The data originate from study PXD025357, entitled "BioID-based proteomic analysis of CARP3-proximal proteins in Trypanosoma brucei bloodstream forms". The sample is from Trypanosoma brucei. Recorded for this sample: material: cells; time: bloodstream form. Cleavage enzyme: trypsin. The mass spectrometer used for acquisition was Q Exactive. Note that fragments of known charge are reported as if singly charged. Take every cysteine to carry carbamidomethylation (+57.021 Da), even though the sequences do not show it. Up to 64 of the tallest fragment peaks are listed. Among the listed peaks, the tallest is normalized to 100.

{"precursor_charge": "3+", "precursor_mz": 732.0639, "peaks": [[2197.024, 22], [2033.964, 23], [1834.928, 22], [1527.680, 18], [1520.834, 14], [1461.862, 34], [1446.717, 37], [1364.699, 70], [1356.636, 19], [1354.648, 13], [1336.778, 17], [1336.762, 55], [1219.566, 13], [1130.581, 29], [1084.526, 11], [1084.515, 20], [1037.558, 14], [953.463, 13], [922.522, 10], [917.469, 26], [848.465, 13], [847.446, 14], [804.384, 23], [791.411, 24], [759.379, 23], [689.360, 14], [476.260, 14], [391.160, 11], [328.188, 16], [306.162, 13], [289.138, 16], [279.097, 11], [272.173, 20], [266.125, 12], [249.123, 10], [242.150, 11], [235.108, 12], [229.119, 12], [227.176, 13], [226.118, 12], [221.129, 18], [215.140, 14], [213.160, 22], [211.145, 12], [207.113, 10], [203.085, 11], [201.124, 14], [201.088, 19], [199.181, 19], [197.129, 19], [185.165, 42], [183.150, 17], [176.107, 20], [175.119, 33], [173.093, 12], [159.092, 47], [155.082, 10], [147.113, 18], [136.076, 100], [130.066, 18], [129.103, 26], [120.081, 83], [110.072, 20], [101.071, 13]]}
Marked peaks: 175.119 y1, 922.522 y8, 1037.558 y9, 1520.834 y13, 213.160 b2, 328.188 b3, 185.165 a2, 101.071 Q immonium, 110.072 H immonium, 120.081 F immonium, 159.092 W immonium
Shortlist:
- VLDAFQWALIDNHQAVVVR - 90%
Modifications: none; Elemental formula: C101H156N28O27; Matched intensity: 23%; Bonds covered: 6 of 18; Source protein: NOT1 (Tb10.70.6450, Q38C90); Organism: Trypanosoma brucei; Observed mass: 2193.170 Da; Order not fixed by the main ion series: V1-L2, A4-Q6, W7-I10, N12-V18